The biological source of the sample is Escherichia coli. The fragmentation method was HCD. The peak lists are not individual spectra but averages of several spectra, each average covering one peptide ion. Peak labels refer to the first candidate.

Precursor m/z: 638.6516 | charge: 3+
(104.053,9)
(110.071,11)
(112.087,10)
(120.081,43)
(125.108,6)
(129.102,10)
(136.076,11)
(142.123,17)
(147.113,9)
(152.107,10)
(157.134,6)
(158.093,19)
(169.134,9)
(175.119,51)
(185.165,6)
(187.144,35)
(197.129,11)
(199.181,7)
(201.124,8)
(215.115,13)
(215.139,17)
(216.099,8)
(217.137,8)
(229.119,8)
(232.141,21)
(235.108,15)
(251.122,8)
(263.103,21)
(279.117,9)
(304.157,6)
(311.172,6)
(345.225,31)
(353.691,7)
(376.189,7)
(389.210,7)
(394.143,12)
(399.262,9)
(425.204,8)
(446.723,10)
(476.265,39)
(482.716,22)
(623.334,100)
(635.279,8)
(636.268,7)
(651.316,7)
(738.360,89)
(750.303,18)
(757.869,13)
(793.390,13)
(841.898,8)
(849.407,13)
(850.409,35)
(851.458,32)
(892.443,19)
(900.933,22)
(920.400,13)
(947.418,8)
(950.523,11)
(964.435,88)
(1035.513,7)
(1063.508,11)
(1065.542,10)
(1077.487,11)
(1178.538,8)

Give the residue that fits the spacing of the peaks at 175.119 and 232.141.
A difference of 57.022 is observed; it matches glycine (G), residue mass 57.021.

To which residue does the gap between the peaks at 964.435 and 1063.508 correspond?
The spacing of 99.073 matches valine (V), whose residue mass is 99.068.

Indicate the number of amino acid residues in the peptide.
17 residues.

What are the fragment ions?
175.119 -> y1 +R, 232.141 -> y2 +G, 345.225 -> y3 +L, 476.265 -> y4 +M, 623.334 -> y5 +F, 738.360 -> y6 +D, 1065.542 -> y9 +DVI, 651.316 -> y11 2+ +VD[Cation:Na], 757.869 -> y13 2+ +NV, 793.390 -> y14 2+ +A, 850.409 -> y15 2+ +N, 900.933 -> y16 2+ +T, 215.139 -> b2 +LT, 849.407 -> b8, 964.435 -> b9 +D, 1063.508 -> b10 +V, 158.093 -> y1-NH3, 215.115 -> y2-NH3, 841.898 -> y15-NH3 2+, 197.129 -> b2-H2O, 311.172 -> b3-H2O, 947.418 -> b9-NH3, 187.144 -> a2, 1035.513 -> a10, 201.124 -> int. ID-CO, 216.099 -> int. TN, 229.119 -> int. ID, 235.108 -> int. DF-CO, 251.122 -> int. FM-CO, 263.103 -> int. DF, 279.117 -> int. FM, 376.189 -> int. IDF, 394.143 -> int. DFM, 104.053 -> immonium M, 112.087 -> immonium R-NH3, 120.081 -> immonium F

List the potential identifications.
LTNANVVDDVIDFMLGR, carrying a sodium ion in place of a proton (+21.982 Da) at an undetermined site
Conf.: 99%